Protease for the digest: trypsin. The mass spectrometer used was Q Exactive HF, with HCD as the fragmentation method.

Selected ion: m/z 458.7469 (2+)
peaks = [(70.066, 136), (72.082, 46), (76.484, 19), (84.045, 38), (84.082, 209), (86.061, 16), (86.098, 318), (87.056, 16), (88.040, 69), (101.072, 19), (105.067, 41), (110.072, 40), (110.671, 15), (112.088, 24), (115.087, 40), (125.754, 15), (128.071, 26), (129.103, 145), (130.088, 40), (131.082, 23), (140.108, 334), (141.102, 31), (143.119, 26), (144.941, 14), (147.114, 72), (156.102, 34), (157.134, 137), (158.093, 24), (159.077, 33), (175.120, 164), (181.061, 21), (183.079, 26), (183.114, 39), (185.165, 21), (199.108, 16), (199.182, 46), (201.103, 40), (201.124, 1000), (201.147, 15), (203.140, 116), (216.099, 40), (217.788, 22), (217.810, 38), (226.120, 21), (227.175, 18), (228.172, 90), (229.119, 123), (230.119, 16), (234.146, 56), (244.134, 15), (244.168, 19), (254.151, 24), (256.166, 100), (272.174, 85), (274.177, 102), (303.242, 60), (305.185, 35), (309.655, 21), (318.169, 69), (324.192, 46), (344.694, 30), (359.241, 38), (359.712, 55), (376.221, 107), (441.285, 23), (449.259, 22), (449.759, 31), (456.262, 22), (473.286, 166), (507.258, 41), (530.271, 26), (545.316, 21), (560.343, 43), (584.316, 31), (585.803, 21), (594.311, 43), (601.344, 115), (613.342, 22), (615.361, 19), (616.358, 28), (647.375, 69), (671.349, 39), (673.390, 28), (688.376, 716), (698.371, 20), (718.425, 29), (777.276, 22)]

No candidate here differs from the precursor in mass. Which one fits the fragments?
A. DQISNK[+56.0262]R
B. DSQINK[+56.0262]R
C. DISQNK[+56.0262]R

Option C: DISQNK[+56.0262]R.

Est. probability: 90%
Fragment assignments:
- immonium Q-NH3, 84.05
- immonium L/I, 86.10
- immonium N, 87.06
- a1, 88.04
- immonium Q, 101.07
- immonium R-NH3, 112.09
- y1-NH3, 158.09
- y1, 175.12
- a2, 201.12
- internal-SQ, 216.10
- b2, 229.12
- y5++, 344.69
- y2, 359.24
- y3-NH3, 456.26
- y3, 473.29
- y4-NH3, 584.32
- y4, 601.34
- y5-NH3, 671.35
- y5, 688.38